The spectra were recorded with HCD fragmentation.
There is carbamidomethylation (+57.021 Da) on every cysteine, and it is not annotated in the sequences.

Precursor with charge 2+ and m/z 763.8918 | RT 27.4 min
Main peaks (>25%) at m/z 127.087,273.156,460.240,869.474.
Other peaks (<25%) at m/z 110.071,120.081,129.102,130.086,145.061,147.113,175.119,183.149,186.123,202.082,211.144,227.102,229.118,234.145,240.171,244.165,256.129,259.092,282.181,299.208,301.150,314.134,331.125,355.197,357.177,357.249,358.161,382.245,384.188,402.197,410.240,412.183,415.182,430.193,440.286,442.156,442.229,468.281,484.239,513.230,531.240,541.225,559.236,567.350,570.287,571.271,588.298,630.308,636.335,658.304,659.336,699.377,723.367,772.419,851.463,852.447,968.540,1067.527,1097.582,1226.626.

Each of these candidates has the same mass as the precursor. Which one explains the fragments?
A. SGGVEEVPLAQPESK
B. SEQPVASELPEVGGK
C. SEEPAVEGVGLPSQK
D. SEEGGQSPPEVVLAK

A, namely SGGVEEVPLAQPESK. How many b and y ions match? 17 for A, 1 for B, 1 for C and 1 for D.

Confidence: 99%
Peak identities: 129.102 y(1)-H2O, 130.086 y(1)-NH3, 145.061 b(2), 147.113 y(1), 183.149 PL-CO internal, 202.082 b(3), 211.144 PL internal, 227.102 PE internal, 229.118 VE internal, 234.145 y(2), 259.092 EE internal, 273.156 a(4), 282.181 PLA internal, 301.150 b(4), 314.134 PES internal, 358.161 VEE internal, 402.197 a(5), 410.240 PLAQ internal, 412.183 b(5)-H2O, 415.182 GVEE internal, 430.193 b(5), 442.229 y(4)-H2O, 460.240 y(4), 531.240 a(6), 541.225 b(6)-H2O, 559.236 b(6), 570.287 y(5)-H2O, 571.271 y(5)-NH3, 588.298 y(5), 630.308 a(7), 636.335 PLAQPE internal, 658.304 b(7), 659.336 y(6), 772.419 y(7), 851.463 y(8)-H2O, 852.447 y(8)-NH3, 869.474 y(8), 968.540 y(9), 1067.527 b(11), 1097.582 y(10), 1226.626 y(11)